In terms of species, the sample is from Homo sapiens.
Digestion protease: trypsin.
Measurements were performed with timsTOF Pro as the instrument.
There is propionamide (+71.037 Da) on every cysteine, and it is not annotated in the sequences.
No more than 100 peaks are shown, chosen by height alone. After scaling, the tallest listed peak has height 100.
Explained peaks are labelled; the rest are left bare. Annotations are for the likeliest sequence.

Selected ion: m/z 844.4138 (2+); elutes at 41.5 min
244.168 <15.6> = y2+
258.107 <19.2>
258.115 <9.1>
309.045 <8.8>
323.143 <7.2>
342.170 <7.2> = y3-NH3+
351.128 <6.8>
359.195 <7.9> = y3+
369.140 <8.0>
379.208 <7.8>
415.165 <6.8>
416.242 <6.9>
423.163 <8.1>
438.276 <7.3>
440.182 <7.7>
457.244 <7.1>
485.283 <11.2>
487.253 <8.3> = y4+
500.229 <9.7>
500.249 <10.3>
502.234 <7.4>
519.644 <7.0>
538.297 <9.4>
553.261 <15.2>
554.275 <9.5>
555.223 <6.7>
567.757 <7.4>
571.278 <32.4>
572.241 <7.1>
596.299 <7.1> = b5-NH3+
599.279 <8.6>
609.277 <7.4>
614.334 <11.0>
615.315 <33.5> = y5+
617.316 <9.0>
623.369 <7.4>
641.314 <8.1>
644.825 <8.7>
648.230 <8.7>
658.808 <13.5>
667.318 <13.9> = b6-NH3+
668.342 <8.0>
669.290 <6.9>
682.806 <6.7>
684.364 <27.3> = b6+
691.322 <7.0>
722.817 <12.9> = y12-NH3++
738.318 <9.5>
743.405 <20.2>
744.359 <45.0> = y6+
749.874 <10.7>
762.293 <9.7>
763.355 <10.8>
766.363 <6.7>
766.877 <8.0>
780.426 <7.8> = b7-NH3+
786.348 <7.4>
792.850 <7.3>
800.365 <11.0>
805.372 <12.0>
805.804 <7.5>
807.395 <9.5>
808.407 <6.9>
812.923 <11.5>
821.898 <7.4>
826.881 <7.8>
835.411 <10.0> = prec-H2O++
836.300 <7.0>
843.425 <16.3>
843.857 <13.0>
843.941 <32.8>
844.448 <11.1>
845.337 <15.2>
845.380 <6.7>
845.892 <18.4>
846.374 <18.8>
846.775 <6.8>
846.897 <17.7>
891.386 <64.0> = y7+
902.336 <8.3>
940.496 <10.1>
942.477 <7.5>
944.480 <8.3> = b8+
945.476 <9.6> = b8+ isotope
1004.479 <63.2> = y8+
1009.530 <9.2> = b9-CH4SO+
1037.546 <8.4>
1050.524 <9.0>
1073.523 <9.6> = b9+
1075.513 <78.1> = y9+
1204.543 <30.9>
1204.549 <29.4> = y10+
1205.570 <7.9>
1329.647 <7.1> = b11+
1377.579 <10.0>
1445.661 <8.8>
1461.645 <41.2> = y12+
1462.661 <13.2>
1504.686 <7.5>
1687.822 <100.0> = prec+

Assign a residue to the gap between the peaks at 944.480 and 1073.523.
The separation is 129.043, consistent with glutamate (E) at residue mass 129.043.

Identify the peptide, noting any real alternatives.
  LLEQEALM(+15.99)EQQDPK | 0.99

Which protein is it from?
Formin-like protein 2 (FMNL2, Q96PY5), residues 1002 to 1015.

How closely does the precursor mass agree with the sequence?
The calculated m/z is 844.4140, so the error is -0.2 ppm.

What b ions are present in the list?
b6, b8, b9 and b11.

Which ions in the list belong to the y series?
y2, y3, y4, y5, y6, y7, y8, y9, y10 and y12.